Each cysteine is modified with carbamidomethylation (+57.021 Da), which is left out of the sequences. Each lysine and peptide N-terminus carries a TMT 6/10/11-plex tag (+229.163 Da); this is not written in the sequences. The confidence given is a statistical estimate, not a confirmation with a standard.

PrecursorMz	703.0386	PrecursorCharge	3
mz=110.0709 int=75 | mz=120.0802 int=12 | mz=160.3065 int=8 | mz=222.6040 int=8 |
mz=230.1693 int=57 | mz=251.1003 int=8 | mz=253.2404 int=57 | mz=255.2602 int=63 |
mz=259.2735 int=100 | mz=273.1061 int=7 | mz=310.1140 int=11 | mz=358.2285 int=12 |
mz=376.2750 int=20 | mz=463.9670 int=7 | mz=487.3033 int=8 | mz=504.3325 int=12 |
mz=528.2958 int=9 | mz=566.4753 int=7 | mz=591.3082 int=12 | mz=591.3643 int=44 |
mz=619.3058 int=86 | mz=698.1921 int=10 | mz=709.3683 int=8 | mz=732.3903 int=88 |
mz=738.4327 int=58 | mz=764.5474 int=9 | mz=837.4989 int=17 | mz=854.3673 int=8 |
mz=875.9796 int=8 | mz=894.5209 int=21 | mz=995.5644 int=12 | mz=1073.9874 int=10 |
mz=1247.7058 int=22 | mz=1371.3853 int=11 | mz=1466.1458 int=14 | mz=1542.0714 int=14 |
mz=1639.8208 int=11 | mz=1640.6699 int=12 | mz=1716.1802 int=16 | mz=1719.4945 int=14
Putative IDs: {"QTCIHGDATGVFSQK": 0.99}
PTMs: only the fixed ones; Elemental formula: C85[13C]8H149N23[15N]2O28S; Calculated monoisotopic mass: 2106.0934 Da; Backbone bonds with an ion: 10 of 14; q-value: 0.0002; Protein's organism: Mytilus galloprovincialis; Neutral mass: 2106.094 Da; Order taken from the database: T2-C3, H5-A8
Peaks accounted for:
| m/z | ion |
|---|---|
| 110.0709 | immonium H |
| 120.0802 | immonium F |
| 230.1693 | tag ion |
| 310.1140 | internal-HGD |
| 358.2285 | b(1) |
| 376.2750 | y(1) |
| 487.3033 | y(2)-17 |
| 504.3325 | y(2) |
| 591.3082 | a(3) |
| 591.3643 | y(3) |
| 619.3058 | b(3) |
| 732.3903 | b(4) |
| 738.4327 | y(4) |
| 837.4989 | y(5) |
| 894.5209 | y(6) |
| 995.5644 | y(7) |

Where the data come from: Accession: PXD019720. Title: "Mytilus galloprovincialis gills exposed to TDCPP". The specimen is from Mytilus galloprovincialis. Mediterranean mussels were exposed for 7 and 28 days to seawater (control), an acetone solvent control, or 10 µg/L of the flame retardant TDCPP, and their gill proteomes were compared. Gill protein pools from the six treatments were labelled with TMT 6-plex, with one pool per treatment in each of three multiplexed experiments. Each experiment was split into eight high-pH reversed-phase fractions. The sample: run type: fraction series; material: gills; mixed conditions: control, solvent control (acetone) and TDCPP 10 µg/L at 7 and 28 days; extract: high pH reversed-phase peptide fraction; fraction: fraction 7. Protein digestion was performed with trypsin. The data come from LTQ Orbitrap Elite.